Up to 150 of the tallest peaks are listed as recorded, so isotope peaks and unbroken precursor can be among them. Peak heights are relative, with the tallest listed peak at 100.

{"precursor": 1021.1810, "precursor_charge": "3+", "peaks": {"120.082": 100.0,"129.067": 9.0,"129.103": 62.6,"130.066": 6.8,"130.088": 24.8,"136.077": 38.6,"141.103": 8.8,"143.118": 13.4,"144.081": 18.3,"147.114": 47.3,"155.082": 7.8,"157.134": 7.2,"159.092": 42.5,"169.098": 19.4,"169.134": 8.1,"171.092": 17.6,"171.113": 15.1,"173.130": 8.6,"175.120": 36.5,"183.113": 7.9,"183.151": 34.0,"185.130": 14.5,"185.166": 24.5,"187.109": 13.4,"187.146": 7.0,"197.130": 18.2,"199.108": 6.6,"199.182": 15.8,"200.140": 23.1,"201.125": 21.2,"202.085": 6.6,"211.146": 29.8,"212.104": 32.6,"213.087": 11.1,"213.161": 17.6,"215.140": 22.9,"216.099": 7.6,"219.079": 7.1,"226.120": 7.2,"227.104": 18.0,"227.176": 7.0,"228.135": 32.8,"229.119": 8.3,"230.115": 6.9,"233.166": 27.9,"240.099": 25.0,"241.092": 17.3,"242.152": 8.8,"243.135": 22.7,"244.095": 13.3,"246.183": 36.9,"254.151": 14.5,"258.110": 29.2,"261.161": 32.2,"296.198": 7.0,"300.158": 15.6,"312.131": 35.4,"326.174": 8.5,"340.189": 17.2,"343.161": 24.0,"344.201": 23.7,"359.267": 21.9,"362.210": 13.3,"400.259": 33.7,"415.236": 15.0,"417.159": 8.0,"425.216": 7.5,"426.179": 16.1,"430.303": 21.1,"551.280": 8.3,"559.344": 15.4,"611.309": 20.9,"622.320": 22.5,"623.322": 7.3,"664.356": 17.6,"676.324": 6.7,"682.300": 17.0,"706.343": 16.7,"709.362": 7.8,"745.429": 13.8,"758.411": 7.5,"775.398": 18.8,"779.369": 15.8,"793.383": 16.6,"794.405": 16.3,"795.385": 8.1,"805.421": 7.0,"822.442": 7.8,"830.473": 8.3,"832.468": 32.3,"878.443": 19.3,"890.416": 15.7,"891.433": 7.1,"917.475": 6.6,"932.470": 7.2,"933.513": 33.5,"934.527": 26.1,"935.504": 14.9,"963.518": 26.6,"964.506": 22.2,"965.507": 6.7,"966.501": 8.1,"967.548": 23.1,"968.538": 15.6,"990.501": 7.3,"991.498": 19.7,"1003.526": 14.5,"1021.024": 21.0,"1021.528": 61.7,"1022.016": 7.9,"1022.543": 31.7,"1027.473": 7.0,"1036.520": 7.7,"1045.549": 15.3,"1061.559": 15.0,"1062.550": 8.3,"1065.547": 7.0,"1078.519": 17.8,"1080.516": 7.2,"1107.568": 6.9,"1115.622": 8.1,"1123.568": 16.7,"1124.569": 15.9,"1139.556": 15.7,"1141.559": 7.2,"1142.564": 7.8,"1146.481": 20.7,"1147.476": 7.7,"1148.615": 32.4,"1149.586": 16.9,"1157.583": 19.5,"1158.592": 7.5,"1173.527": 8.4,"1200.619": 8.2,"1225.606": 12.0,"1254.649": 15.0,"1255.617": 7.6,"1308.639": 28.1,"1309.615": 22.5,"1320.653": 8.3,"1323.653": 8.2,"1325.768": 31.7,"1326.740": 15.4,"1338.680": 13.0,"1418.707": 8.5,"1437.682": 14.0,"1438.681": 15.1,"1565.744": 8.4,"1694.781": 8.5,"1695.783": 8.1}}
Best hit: FLTAPNPELASLIEQEC[+57.0215]SQTSWEAIVK (confidence 99%)
Mods: carbamidomethylation on C17
Theoretical neutral mass: 3060.5114 Da
Explained intensity: 31%
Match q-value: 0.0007
Precursor neutral mass: 3060.521 Da
Peak assignments: imm(F) at 120.08; y1-H2O at 129.10; y1-NH3 at 130.09; y1 at 147.11; imm(W) at 159.09; a2 at 233.17; y2 at 246.18; b2 at 261.16; internal PEL at 340.19; b3-H2O at 344.20; y3 at 359.27; b3 at 362.21; b4-H2O at 415.24; y4 at 430.30; y5 at 559.34; internal PNPELA at 622.32; internal PNPELA 13C at 623.32; y6 at 745.43; y7 at 832.47; y8 at 933.51; b9-NH3 at 966.50; y9 at 1061.56; b11-H2O at 1123.57; b11-H2O 13C at 1124.57; y10 at 1148.62; y21-H2O 2+ at 1200.62; y11 at 1308.64; y12 at 1437.68; y12 13C at 1438.68; y13 at 1565.74; y14 at 1694.78; y14 13C at 1695.78

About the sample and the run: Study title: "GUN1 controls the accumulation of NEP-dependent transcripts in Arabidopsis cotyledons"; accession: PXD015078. Sample organism: Arabidopsis thaliana. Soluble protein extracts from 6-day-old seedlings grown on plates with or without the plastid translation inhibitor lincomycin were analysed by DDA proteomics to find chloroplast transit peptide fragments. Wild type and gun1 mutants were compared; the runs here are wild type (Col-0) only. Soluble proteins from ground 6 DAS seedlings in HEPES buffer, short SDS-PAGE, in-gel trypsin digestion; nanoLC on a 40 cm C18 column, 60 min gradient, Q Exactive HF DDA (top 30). Sample conditions: strain: Col-0; genotype: wild type; material: seedlings (cotyledons); treatment: lincomycin; time: 6 days after sowing; extract: soluble protein fraction. The proteins underwent trypsin digestion.